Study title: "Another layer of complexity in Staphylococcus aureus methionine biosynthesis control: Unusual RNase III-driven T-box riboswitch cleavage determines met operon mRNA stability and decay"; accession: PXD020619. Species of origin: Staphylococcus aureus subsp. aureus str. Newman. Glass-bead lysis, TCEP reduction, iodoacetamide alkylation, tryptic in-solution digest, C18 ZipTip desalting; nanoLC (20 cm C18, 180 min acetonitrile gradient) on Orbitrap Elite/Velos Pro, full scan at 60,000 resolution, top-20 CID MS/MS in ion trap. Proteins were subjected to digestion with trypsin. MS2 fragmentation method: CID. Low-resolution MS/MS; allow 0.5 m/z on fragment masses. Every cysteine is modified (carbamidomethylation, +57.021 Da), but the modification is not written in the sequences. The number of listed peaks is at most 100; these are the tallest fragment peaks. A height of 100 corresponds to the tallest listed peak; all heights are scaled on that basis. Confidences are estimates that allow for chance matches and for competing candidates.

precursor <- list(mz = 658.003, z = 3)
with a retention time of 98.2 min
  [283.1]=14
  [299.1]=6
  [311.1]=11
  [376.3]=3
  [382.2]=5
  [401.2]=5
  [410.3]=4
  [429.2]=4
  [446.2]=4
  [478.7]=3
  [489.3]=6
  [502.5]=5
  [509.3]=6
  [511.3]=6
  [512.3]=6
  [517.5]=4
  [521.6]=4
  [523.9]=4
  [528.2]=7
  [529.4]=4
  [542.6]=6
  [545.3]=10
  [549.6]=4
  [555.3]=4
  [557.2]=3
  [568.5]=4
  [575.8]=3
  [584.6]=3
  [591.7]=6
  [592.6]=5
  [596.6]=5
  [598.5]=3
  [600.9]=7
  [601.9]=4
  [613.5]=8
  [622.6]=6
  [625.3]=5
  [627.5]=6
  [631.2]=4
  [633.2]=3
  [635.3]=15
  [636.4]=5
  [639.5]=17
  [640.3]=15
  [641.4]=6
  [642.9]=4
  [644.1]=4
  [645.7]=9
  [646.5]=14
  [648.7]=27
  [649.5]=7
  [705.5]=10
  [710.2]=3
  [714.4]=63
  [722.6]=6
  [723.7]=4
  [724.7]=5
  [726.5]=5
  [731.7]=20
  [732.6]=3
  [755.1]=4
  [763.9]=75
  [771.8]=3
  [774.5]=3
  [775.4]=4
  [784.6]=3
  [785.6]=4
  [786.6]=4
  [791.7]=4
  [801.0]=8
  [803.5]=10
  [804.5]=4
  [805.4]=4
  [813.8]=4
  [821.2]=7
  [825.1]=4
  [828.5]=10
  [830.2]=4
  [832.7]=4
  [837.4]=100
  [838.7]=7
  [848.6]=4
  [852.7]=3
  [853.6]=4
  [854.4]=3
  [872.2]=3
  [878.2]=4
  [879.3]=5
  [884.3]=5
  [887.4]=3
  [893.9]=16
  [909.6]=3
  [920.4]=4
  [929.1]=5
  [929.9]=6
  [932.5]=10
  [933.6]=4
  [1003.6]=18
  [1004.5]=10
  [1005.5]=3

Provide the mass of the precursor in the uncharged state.
The m/z less the proton mass (1.00728), all multiplied by 3, is 1970.987 Da.

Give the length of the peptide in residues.
Peptide length = 18 residues.

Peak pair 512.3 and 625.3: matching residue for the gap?
Difference 113.0, in line with leucine or isoleucine (L/I) (residue mass 113.1).

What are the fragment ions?
b3 = 299.1; b4 = 446.2; y4 = 512.3; b5 = 545.3; y5 = 625.3; y11++ = 635.3; b6 = 646.5; y13-H2O++ = 705.5; y13++ = 714.4; y14++ = 763.9; y15-H2O++ = 828.5; y15++ = 837.4; b9 = 887.4; y16++ = 893.9

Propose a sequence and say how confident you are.
ANIFVTGSPMTEVIEAHR
Estimated probability: 0.99